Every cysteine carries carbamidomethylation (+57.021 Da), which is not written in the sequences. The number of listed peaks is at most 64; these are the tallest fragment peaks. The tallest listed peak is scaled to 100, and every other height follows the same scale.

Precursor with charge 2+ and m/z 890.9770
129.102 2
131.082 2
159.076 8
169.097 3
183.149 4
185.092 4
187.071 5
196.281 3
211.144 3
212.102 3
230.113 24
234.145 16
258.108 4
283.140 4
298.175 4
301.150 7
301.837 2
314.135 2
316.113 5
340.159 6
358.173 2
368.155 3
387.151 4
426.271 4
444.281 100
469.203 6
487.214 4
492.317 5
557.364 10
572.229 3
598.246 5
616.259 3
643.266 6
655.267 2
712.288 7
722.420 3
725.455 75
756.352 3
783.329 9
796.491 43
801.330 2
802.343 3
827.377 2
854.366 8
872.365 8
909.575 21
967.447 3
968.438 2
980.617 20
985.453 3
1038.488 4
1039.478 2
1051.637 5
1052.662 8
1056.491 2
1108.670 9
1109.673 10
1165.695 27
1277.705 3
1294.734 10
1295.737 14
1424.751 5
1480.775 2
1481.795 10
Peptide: SAAAGEEGGAALAPALPISK (confidence 99%)
Calculated monoisotopic mass: 1779.9367 Da; Error: +1.6 ppm; Taxon: Sordaria macrospora; Observed mass: 1779.939 Da; Order not shown by the fragments: S1-A2, P14-A15, P17-I18, S19-K20
What each peak is:
444.281: y4
725.455: y7
796.491: y8
1165.695: y13
230.113: b3
909.575: y9
980.617: y10
234.145: y2
1295.737: y14 iso1
1294.734: y14
1109.673: y12 iso1
557.364: y5
1108.670: y12
783.329: b10-H2O
159.076: b2
854.366: b11-H2O
872.365: b11
301.150: b4
712.288: b9-H2O
469.203: b6-H2O
340.159: b5-H2O
598.246: b7-H2O
492.317: internal-PALPI
316.113: internal-GEE
187.071: internal-GE
1051.637: y11
283.140: b4-H2O
426.271: y4-H2O
258.108: internal-AGE
487.214: b6
298.175: internal-PIS
387.151: internal-AGEE
1038.488: b13-H2O
183.149: internal-LP-CO
169.097: internal-AP
616.259: b7
985.453: b12
212.102: b3-H2O
211.144: internal-LP
967.447: b12-H2O
1277.705: y14-NH3
129.102: y1-H2O
655.267: b8-H2O
131.082: a2
358.173: b5
801.330: b10
1056.491: b13

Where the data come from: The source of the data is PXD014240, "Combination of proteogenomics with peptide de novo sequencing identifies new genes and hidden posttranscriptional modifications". The origin of the sample is Sordaria macrospora. Protein digestion was performed with trypsin.